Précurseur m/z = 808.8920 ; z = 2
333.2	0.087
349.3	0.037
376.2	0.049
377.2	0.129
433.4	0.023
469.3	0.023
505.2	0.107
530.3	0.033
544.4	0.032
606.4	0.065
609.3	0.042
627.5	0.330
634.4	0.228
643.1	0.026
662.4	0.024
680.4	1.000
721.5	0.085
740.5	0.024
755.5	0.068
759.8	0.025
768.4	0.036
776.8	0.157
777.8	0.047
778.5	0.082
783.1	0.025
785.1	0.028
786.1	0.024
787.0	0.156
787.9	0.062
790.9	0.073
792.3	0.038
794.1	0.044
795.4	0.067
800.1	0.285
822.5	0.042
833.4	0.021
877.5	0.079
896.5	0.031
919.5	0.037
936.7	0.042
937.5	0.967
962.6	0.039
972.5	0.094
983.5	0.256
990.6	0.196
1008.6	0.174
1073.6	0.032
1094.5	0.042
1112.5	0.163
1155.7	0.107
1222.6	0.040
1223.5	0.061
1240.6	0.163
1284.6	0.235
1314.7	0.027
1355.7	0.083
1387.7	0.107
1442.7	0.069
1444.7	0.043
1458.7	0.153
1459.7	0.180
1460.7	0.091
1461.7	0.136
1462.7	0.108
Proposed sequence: [TMT6plex]-FQESTDAFEASR
Conf.: near certain
Precursor error: +0.8 ppm
Source protein: Structural maintenance of chromosomes protein 1B (SMC1B, Q8NDV3)
Position in protein: 1034-1045
Organism: Homo sapiens
Precursor neutral mass: 1615.769 Da
Residues the ladder does not order: none
Peak annotations: 333.2 y_3 | 349.3 a_1 | 377.2 b_1 | 505.2 b_2 | 606.4 a_3 | 609.3 y_5 | 634.4 b_3 | 662.4 y_6-H2O | 680.4 y_6 | 721.5 b_4 | 778.5 y_7-NH3 | 795.4 y_7 | 800.1 p-H2O++ | 822.5 b_5 | 896.5 y_8 | 919.5 b_6-H2O | 937.5 b_6 | 983.5 y_9 | 990.6 b_7-H2O | 1008.6 b_7 | 1094.5 y_10-H2O | 1112.5 y_10 | 1155.7 b_8 | 1222.6 y_11-H2O | 1223.5 y_11-NH3 | 1240.6 y_11 | 1284.6 b_9 | 1355.7 b_10 | 1442.7 b_11

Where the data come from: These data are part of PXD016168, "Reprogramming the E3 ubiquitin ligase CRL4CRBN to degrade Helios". Sample organism: Homo sapiens. Digestion was done with trypsin. Fragment spectra were generated by CID and measured on Orbitrap Fusion Lumos. Fragments were measured at unit resolution, so match them within 0.5 m/z.